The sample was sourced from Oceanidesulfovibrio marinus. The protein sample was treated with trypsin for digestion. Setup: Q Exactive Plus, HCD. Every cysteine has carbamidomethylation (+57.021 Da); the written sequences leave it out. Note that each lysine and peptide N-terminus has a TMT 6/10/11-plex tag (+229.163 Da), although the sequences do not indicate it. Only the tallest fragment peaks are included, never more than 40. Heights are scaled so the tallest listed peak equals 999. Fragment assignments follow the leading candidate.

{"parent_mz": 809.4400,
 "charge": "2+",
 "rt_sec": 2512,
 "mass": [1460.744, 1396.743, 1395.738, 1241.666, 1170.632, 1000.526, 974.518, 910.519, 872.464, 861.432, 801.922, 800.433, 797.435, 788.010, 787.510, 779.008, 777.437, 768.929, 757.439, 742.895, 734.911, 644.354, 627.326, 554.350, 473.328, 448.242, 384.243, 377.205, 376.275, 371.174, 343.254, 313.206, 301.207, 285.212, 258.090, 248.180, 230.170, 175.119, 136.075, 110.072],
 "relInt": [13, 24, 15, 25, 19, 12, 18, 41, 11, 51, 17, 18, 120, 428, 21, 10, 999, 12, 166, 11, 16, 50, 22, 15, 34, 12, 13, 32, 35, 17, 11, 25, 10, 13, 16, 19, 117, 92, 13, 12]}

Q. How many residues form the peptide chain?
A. 12 residues long.

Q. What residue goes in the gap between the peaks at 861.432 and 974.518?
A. The gap equals 113.086 and corresponds to leucine or isoleucine (L/I), which has a residue mass of 113.084.

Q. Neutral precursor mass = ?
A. Computed: 1616.865 Da. Method: (m/z − 1.00728) × 2.

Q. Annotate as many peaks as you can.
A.
ion	m/z
y1	175.119
y5	644.354
y6	757.439
y7	872.464
y8	1000.526
y10	1170.632
y11	1241.666
b1	377.205
b2	448.242
b6	861.432
b7	974.518
y5-NH3	627.326
b2-CH4SO	384.243
b4-CH4SO	554.350
b6-CH4SO	797.435
b7-CH4SO	910.519
precursor-CH4SO^2+	777.437
precursor-H2O^2+	800.433
internal IPC	371.174
intact tag	230.170

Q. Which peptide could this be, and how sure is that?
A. {"M(ox)AGLQDIPCLVR": "firm, 99%"}

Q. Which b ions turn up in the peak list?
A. b1, b2, b6 and b7.